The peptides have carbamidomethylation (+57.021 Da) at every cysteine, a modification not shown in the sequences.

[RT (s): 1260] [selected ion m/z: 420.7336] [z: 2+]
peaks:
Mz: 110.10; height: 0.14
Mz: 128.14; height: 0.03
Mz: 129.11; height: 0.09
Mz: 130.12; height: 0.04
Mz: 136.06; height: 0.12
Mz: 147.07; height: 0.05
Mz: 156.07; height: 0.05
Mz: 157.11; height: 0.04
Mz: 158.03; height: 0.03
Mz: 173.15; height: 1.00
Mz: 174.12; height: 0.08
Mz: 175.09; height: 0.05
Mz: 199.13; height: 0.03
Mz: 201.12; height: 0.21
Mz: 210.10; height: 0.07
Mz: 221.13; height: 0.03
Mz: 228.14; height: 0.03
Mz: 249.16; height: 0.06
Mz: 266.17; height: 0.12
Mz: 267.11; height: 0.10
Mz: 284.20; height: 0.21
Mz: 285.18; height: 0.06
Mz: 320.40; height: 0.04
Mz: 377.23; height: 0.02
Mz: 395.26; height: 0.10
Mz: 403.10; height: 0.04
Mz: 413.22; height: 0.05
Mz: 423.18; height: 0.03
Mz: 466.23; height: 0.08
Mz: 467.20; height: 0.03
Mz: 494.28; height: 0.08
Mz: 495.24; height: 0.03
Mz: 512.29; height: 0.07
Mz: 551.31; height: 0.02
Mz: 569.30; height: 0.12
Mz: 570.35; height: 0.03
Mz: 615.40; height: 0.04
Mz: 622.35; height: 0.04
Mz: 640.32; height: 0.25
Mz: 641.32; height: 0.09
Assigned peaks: a(2)+ = 173.15, y(6)+ = 640.32, y(2)+ = 284.20, b(2)+ = 201.12, imm. H = 110.10, y(2)-H2O+ = 266.17, y(5)+ = 569.30, y(3)-H2O+ = 395.26, y(1)-H2O+ = 129.11, y(6)+ 13C = 641.32, y(4)-H2O+ = 494.28, y(4)+ = 512.29, y(1)+ = 147.07, y(3)+ = 413.22, y(6)-H2O+ = 622.35, y(5)+ 13C = 570.35, y(5)-H2O+ = 551.31, y(7)++ = 377.23
Peptide: SLAGVEHK
Confidence: 0.99
Chemical formula: C36H61N11O12; Mass error: +3.0 ppm; Taxon: Trypanosoma brucei

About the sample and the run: The sample derives from Trypanosoma brucei. The sample: strain: procyclic form 29-13; material: mitochondrial extract; extract: streptavidin pulldown of biotinylated proteins; genotype: RESC8-TurboID, RESC14 RNAi. enzyme=trypsin. Mass spectrometer: Orbitrap Fusion Lumos. Fragmentation method: HCD. Fragment masses are of low resolution, good to about 0.5 m/z.